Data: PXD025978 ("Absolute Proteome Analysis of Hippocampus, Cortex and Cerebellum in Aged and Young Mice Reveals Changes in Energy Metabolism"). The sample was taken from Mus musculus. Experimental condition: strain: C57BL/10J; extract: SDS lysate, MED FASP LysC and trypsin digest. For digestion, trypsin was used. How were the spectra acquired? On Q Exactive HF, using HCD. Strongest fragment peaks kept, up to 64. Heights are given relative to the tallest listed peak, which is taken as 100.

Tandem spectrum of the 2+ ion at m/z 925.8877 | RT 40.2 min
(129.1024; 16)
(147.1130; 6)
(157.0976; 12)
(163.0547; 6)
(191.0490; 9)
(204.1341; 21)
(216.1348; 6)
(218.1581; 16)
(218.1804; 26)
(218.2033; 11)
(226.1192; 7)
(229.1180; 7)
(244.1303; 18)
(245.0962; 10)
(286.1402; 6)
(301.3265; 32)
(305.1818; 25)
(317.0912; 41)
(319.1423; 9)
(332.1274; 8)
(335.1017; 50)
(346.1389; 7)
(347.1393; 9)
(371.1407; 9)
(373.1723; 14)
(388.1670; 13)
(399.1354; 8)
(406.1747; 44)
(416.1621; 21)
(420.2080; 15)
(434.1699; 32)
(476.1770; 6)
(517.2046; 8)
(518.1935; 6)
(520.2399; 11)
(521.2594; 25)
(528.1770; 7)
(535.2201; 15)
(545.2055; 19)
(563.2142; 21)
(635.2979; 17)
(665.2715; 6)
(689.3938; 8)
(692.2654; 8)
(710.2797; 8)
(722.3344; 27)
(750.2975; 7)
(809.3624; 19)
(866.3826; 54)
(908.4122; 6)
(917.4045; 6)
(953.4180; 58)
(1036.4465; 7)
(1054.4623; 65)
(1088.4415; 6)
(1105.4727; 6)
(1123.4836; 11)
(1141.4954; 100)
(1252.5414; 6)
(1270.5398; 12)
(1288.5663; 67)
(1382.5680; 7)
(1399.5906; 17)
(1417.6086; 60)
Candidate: SCSGVEFSTSGSSNTDTGK
ID confidence: 99%
Lower-ranked matches: none
PTMs: none
Theoretical neutral mass: 1849.7636 Da
Mass error: -1.5 ppm
Explained intensity: 78%
Cleavages seen: 16 of 18
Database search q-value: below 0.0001
Protein match: Non-selective voltage-gated ion channel VDAC2 (Vdac2, Q60930)
Location: 47-65
Precursor neutral mass: 1849.761 Da
Peaks accounted for: y1-H2O 129.1024; y1 147.1130; int GV 157.0976; a2 163.0547; b2 191.0490; y2 204.1341; int SGV-H2O 226.1192; int VE 229.1180; int SGV 244.1303; int GVE 286.1402; y3 305.1818; b4-H2O 317.0912; b4 335.1017; int CSGV 347.1393; int SGVE 373.1723; a5 406.1747; b5-H2O 416.1621; y4 420.2080; b5 434.1699; y5 521.2594; a6 535.2201; b6-H2O 545.2055; b6 563.2142; y6 635.2979; b7-H2O 692.2654; b7 710.2797; y7 722.3344; y8 809.3624; y9 866.3826; y10 953.4180; y11-H2O 1036.4465; y11 1054.4623; y12-H2O 1123.4836; y12 1141.4954; y13 1288.5663; y14-H2O 1399.5906; y14 1417.6086